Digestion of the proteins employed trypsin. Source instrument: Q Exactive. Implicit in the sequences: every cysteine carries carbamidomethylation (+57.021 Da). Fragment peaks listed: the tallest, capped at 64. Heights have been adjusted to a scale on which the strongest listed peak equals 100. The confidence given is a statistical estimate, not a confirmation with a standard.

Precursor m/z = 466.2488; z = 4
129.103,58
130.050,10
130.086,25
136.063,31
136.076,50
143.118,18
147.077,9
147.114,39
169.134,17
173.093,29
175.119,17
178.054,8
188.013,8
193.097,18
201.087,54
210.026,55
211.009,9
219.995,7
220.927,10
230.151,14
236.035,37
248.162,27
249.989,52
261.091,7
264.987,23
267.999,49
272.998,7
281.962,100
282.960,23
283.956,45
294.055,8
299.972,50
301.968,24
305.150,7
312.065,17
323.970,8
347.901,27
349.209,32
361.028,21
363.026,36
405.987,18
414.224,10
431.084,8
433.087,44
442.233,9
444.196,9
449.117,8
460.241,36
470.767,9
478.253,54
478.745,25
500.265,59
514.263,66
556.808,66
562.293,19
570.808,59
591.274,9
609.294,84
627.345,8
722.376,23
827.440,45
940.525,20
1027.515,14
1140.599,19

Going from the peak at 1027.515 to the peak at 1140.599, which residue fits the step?
The gap comes to 113.084. The residue that fits is leucine or isoleucine (L/I), residue mass 113.084.

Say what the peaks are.
147.114: y1 +K
248.162: y2 +T
349.209: y3 +T
478.253: y4 +E
609.294: y5 +M
305.150: y5++
722.376: y6 +I
201.087: b2 +AE
478.745: b8++
1027.515: b9 +A
514.263: b9++
1140.599: b10 +L
570.808: b10++
627.345: b11++ +I
129.103: y1-H2O
130.086: y1-NH3
230.151: y2-H2O
460.241: y4-H2O
591.274: y5-H2O
562.293: b10-NH3++
173.093: a2

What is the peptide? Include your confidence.
AEIKDRENALIMETTK (0.99)

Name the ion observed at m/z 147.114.
The identity of the m/z 147.114 peak is y1: the last residue (K), charge 1+.

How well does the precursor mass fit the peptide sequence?
Computed m/z 466.2477, giving +2.5 ppm error.

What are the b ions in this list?
b2, b8, b9, b10 and b11.

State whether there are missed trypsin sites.
n = 2; after K4 and R6.